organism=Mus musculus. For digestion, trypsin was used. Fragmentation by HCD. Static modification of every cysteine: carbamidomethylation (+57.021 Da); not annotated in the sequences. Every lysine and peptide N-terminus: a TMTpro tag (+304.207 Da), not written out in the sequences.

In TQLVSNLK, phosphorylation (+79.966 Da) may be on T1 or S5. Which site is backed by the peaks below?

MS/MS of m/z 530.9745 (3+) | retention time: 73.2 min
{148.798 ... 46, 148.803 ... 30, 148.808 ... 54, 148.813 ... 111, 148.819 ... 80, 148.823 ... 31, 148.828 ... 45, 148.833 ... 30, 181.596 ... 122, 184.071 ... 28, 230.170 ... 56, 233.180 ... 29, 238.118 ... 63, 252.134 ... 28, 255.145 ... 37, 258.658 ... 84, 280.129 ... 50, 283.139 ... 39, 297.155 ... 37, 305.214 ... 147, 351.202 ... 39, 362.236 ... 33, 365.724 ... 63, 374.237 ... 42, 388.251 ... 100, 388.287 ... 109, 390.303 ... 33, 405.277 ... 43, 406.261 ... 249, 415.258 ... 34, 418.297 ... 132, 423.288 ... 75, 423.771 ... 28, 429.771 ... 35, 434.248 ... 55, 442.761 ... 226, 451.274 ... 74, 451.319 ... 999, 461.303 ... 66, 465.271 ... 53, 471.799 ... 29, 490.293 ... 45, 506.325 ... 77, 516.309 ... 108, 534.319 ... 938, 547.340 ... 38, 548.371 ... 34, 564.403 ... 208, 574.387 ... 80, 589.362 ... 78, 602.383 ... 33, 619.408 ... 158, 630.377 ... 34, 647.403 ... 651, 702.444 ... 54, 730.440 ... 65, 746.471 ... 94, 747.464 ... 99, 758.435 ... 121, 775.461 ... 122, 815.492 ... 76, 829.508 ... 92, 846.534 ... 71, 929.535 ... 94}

Compatible with b1 at 406.261, b2 at 534.319 and b3 at 647.403: S5. Not compatible: T1. Site: S5. Peptide: TQLVS[Phospho]NLK.

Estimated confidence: 0.99
Fragment annotation: 451.319 [y1], 534.319 [b2], 647.403 [b3], 406.261 [b1], 564.403 [y2], 619.408 [a3], 305.214 [tag ion], 516.309 [b2-18], 747.464 [y4-98], 746.471 [b4], 929.535 [b6-98], 506.325 [a2], 815.492 [b5-98], 846.534 [y5-98], 374.237 [y4-98^2], 630.377 [b3-17], 423.771 [y5-98^2]